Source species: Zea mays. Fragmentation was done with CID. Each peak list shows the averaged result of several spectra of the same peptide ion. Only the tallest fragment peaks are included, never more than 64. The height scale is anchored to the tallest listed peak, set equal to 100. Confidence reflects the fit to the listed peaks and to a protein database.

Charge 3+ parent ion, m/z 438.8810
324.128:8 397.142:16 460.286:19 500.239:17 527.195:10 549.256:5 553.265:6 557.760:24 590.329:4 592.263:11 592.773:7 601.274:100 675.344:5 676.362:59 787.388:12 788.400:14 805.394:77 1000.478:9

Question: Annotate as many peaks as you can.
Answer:
- 460.286: y4
- 676.362: y6 +SE
- 805.394: y7 +E
- 500.239: y9(2+) +GH
- 557.760: y10(2+) +D
- 601.274: y11(2+) +S
- 787.388: y7-H2O
- 549.256: y10-NH3(2+)
- 592.263: y11-H2O(2+)
- 592.773: y11-NH3(2+)
- 324.128: internal GHE
- 397.142: internal SDGH

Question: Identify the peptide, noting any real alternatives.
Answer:
1. ISDGHESEATIR - 99%

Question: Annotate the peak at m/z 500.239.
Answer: The ion y9(2+) gives the peak at m/z 500.239; it corresponds to the last 9 residues (GHESEATIR), charge 2+.

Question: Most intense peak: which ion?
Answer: For m/z 601.274, the assignment is y11(2+): the last 11 residues (SDGHESEATIR), charge 2+.

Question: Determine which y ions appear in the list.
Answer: y4, y6, y7, y9, y10 and y11.